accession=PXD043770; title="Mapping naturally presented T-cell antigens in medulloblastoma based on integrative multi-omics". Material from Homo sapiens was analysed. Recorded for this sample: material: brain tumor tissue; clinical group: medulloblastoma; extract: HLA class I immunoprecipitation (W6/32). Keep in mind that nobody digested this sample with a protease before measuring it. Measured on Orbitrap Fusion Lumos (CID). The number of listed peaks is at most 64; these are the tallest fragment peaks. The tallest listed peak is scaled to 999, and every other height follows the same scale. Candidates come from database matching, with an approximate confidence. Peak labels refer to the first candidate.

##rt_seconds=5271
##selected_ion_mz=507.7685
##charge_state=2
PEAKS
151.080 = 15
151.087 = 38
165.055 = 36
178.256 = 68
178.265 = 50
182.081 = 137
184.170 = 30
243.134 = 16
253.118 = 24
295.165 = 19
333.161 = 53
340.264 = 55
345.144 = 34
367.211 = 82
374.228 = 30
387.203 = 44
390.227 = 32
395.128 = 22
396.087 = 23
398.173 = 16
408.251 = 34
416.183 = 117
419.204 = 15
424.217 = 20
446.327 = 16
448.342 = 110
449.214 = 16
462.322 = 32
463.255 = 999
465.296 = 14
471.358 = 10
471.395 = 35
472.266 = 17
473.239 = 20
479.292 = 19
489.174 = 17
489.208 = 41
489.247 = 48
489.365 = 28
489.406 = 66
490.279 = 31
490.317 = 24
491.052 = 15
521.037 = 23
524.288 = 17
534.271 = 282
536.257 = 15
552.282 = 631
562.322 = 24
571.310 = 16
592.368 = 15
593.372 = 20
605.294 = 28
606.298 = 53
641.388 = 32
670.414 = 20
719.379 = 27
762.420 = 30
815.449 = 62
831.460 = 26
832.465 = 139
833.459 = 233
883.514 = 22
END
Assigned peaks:
y1 +Y: 182.08
y2 +A: 253.12
y4 +PL: 463.26
y5 +V: 562.32
b5: 552.28
b7 +PL: 762.42
b8 +A: 833.46
b5-H2O: 534.27
b8-H2O: 815.45
a5: 524.29
Suggested sequence: FAFSVPLAY, probability 99%
Modifications: none
Molecular formula: C52H71N9O12
Theoretical neutral mass: 1013.5222 Da
Mass error: +0.2 ppm
Cleavages seen: 4 of 8
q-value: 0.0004
Taxon: Homo sapiens
Observed mass: 1013.522 Da
Stretches of unproven order: F1-S4, P6-L7
Probable co-eluting peptide: SFGELALIY, charge 2, m/z 506.77; its peaks: y2 295.17, y3 408.25, y5 592.37, b6 605.29, b8 831.46